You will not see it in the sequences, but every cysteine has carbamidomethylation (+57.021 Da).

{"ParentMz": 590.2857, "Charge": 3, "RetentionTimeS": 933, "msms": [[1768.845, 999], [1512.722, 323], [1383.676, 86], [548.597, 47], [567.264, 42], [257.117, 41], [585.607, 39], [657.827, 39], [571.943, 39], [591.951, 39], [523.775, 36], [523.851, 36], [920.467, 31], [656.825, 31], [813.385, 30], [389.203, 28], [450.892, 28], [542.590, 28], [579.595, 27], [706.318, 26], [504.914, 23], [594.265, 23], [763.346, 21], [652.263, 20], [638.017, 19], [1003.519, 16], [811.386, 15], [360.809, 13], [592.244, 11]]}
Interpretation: GAQEAHEAIRPTDMSR
Chance of being right: 0.90
PTMs: none
Calculated mass: 1767.8322 Da
Precursor mass error: +1.7 ppm
Matched intensity: 72%
Protein match: DNA topoisomerase 1 (topA, A0A1M5FPT6)
Residues: 331-346
Species: Flavobacterium johnsoniae
Neutral mass: 1767.835 Da
Order taken from the database: G1-Q3, A8-R10, P11-R16
Annotated peaks: 1768.845 = precursor | 1512.722 = y13 | 1383.676 = y12 | 523.775 = y9^2 | 656.825 = y11^2 | 706.318 = y6 | 504.914 = y13^3 | 594.265 = b6 | 592.244 = y5-17

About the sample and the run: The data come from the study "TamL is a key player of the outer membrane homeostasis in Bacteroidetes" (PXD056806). The sample was taken from Flavobacterium johnsoniae. Experimental condition: medium: CYE medium. Digestion: trypsin. Acquired on timsTOF Pro.